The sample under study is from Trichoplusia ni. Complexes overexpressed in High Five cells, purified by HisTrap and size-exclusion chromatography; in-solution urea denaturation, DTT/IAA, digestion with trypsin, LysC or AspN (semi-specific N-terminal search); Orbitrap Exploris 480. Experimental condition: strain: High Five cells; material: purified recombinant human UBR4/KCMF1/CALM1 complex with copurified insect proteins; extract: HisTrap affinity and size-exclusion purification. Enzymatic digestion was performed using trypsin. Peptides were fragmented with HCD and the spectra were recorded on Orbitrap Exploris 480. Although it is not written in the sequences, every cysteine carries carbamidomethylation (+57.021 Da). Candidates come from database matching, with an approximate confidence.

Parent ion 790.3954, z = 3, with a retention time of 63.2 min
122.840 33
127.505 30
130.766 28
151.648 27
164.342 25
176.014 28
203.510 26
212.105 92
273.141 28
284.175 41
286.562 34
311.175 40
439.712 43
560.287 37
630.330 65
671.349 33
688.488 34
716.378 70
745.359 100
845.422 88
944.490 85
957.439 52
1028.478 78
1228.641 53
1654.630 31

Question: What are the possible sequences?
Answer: PNVTAFDPDALGNLVEGVEFHK
Match confidence: very high, 99%

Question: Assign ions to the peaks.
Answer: b2 at 212.105 | y2 at 284.175 | b3 at 311.175 | y4 at 560.287 | b6 at 630.330 | y6 at 716.378 | b7 at 745.359 | y7 at 845.422 | y8 at 944.490 | b9 at 957.439 | b10 at 1028.478 | y11 at 1228.641

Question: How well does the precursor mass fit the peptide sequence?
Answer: Calculated m/z 790.3973 implies an error of -2.3 ppm.

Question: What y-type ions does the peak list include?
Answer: y2, y4, y6, y7, y8 and y11.

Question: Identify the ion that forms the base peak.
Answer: m/z 745.359 represents b7, namely the first 7 residues (PNVTAFD), charge 1+.